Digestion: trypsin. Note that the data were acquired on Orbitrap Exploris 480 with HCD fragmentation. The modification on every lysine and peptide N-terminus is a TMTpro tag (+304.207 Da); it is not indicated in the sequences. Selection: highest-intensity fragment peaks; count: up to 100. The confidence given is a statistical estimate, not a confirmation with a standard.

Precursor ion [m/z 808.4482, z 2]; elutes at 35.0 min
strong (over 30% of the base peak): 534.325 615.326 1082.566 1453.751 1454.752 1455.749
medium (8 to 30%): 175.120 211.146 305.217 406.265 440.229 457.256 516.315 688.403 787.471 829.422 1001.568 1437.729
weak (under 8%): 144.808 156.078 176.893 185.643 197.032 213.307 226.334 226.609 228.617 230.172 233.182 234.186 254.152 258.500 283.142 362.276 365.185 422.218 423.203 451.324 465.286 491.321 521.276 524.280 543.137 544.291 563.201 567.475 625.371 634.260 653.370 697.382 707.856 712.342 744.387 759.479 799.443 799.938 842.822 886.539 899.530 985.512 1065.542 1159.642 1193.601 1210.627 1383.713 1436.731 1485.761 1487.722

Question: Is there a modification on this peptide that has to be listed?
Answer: No, there is none to report.

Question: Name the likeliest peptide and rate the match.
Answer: TQPGVVDASPGQR (confident)

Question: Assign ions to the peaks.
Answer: 175.12: y(1) +R, 457.26: y(4) +PGQ, 544.29: y(5) +S, 615.33: y(6) +A, 829.42: y(8) +VD, 985.51: y(10) +GV, 1082.57: y(11) +P, 1210.63: y(12) +Q, 406.27: b(1) +T, 534.33: b(2) +Q, 688.40: b(4) +PG, 787.47: b(5) +V, 886.54: b(6) +V, 1001.57: b(7) +D, 1159.64: b(9) +AS, 440.23: y(4)-NH3, 712.34: y(7)-H2O, 1065.54: y(11)-NH3, 1193.60: y(12)-NH3, 516.32: b(2)-H2O, 759.48: a(5), 799.44: prec-H2O 2+, 799.94: prec-NH3 2+, 254.15: internal PGV, 283.14: internal QPG, 305.22: whole tag

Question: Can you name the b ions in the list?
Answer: b1, b2, b4, b5, b6, b7 and b9.

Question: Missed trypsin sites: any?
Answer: Missed cleavages: none.

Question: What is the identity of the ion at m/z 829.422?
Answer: Ion: y(8). m/z: 829.422. Corresponds to the last 8 residues (VDASPGQR), charge 1+.

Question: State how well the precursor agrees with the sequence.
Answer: The error is +10.4 ppm, given a calculated m/z of 808.4398.